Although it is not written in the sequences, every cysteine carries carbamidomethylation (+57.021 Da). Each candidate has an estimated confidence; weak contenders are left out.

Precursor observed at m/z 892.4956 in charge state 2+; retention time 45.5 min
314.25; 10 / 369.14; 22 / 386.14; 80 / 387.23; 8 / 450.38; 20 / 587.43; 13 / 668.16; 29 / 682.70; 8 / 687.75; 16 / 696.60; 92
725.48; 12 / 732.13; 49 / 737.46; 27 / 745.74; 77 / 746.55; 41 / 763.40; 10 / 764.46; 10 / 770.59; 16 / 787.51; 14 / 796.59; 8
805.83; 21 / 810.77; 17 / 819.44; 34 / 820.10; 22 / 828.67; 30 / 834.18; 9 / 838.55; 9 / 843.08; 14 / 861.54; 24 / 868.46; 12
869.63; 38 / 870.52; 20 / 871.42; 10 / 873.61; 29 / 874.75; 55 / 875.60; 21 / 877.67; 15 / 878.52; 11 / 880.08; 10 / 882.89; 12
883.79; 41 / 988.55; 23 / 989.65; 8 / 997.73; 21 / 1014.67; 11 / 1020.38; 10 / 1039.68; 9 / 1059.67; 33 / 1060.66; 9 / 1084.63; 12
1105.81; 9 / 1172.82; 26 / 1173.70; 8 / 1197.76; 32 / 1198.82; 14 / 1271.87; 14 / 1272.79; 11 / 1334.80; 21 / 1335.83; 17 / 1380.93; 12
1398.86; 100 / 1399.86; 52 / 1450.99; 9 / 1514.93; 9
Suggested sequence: VPSGTAVLADQPFVVQR, probability 0.90
Mods: none | Elemental formula: C80H130N22O24 | Theoretical neutral mass: 1782.9628 Da | Precursor mass error: +7.7 ppm | Matched intensity: 25% | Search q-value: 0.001 | Protein match: SET domain-containing protein (Tb07.10C21.380, Q582H7) | Protein positions: 170-186 | Taxon: Trypanosoma brucei | Neutral mass: 1782.977 Da
Fragment ions: {"745.74": "y6", "873.61": "y7", "988.55": "y8", "1059.67": "y9", "1172.82": "y10", "1271.87": "y11", "843.08": "y16²⁺", "725.48": "b8", "796.59": "b9", "1039.68": "b11", "883.79": "p-H2O²⁺", "746.55": "y6 M+1", "989.65": "y8 M+1", "1060.66": "y9 M+1", "1173.70": "y10 M+1", "1272.79": "y11 M+1"}

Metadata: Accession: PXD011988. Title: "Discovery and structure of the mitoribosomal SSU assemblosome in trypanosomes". Sample from Trypanosoma brucei brucei TREU927. Recorded for this sample: strain: TREU927; material: affinity-purified mitoribosomal small subunit assembly intermediate. Peptides were generated by digestion with trypsin. Acquisition instrument: LTQ Orbitrap Elite. Low-resolution MS/MS; allow 0.5 m/z on fragment masses.